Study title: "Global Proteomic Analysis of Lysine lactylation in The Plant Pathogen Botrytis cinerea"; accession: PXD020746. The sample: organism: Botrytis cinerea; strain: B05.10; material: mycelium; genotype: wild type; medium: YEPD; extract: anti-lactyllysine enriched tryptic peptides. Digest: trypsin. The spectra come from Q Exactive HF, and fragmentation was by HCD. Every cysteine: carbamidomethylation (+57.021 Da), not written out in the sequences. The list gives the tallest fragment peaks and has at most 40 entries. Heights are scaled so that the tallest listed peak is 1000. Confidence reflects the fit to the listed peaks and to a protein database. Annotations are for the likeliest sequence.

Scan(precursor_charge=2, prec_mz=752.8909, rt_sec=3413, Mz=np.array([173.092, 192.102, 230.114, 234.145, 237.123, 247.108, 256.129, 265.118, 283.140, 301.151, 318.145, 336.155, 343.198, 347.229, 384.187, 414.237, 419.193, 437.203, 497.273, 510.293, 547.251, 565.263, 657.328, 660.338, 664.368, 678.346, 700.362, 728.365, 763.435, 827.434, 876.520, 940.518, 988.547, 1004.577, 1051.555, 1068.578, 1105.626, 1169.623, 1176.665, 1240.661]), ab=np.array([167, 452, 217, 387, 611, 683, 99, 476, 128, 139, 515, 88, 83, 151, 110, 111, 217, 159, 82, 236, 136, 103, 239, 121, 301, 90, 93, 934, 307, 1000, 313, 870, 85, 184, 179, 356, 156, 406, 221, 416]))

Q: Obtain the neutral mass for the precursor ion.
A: 1503.767 Da, from (m/z − 1.00728) × 2.

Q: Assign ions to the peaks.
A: 234.15 [y2] | 347.23 [y3] | 510.29 [y4] | 657.33 [y5] | 728.37 [y6] | 827.43 [y7] | 940.52 [y8] | 1068.58 [y9] | 1169.62 [y10] | 1240.66 [y11] | 265.12 [b2] | 336.16 [b3] | 437.20 [b4] | 565.26 [b5] | 678.35 [b6] | 664.37 [y6-CH4SO] | 763.44 [y7-CH4SO] | 876.52 [y8-CH4SO] | 1004.58 [y9-CH4SO] | 1051.56 [y9-NH3] | 1105.63 [y10-CH4SO] | 1176.67 [y11-CH4SO] | 247.11 [b2-H2O] | 318.15 [b3-H2O] | 419.19 [b4-H2O] | 547.25 [b5-H2O] | 660.34 [b6-H2O] | 237.12 [a2] | 173.09 [int TA] | 230.11 [int TQ] | 283.14 [int ATQ-H2O] | 301.15 [int ATQ] | 343.20 [int TQL] | 414.24 [int ATQL]

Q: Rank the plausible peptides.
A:
* YTATQLVAM[Oxidation]YLSK (confident)